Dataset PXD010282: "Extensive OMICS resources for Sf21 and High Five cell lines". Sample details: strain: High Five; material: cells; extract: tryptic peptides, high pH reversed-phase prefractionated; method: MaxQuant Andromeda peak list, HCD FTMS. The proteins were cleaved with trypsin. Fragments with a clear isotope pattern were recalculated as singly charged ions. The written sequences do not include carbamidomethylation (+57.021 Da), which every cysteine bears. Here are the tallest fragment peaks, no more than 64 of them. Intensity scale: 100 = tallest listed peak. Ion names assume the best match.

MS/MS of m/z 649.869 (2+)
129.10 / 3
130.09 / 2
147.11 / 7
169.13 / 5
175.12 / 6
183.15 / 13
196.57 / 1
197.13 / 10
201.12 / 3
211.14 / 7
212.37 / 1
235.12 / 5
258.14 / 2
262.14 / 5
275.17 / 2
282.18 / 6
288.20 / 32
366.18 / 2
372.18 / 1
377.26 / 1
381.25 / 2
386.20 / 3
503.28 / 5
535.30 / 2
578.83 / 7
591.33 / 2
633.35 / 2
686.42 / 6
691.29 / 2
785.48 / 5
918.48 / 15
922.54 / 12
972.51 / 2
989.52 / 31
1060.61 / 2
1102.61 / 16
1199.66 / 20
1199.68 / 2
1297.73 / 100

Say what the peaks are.
y_1-H2O (129.10), y_1-NH3 (130.09), y_1 (147.11), a_2 (169.13), b_2 (197.13), y_2-NH3 (258.14), y_2 (275.17), internal PIA (282.18), b_4 (381.25), y_3-H2O (386.20), y_4 (503.28), y_11-H2O(2+) (591.33), y_8 (918.48), y_9 (989.52), y_10 (1102.61), y_11 (1199.66)

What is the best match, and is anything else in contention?
VPIASNTIVEQK (prob. 0.99)

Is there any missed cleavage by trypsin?
None.

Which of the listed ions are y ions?
y1, y2, y4, y8, y9, y10 and y11.

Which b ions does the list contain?
b2 and b4.